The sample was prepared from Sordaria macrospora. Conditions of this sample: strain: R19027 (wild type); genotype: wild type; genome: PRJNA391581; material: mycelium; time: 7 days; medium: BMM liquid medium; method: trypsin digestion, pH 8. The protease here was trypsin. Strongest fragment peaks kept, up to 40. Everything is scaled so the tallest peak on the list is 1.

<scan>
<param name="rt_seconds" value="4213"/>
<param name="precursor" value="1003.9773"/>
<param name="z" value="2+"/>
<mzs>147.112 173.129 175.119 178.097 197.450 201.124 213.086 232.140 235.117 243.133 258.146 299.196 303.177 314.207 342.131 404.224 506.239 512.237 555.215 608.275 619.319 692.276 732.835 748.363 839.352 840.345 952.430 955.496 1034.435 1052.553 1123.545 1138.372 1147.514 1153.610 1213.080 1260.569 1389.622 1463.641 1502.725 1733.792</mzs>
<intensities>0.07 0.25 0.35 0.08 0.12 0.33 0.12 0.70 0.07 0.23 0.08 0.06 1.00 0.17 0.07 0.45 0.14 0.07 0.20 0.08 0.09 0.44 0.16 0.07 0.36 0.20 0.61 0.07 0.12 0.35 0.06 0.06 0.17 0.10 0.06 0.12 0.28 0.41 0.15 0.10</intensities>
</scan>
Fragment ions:
- y1+, 175.119
- y2+, 232.140
- y3+, 303.177
- y4+, 404.224
- y5+, 555.215
- y6+, 692.276
- y7+, 839.352
- y8+, 952.430
- y13+, 1463.641
- b2+, 201.124
- b3+, 314.207
- a2+, 173.129
- int(PD), 213.086
- int(LE), 243.133
- int(PDE), 342.131
- int(PDEAV), 512.237
Suggested sequence: SLLETPDEAVLFHC(triox)TAGR
Certainty: 0.90
Modified residues: trioxidation on C14 | Chemical formula: C85H135N23O31S | Theoretical neutral mass: 2005.9415 Da | Precursor mass error: -0.7 ppm | Intensity explained: 67% | Cleavages seen: 11 of 17 | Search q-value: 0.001 | Source protein: Tyrosine specific protein phosphatases domain-containing protein (SMACR_02700, A0A8S9A808) | Taxon: Sordaria macrospora | Neutral mass: 2005.940 Da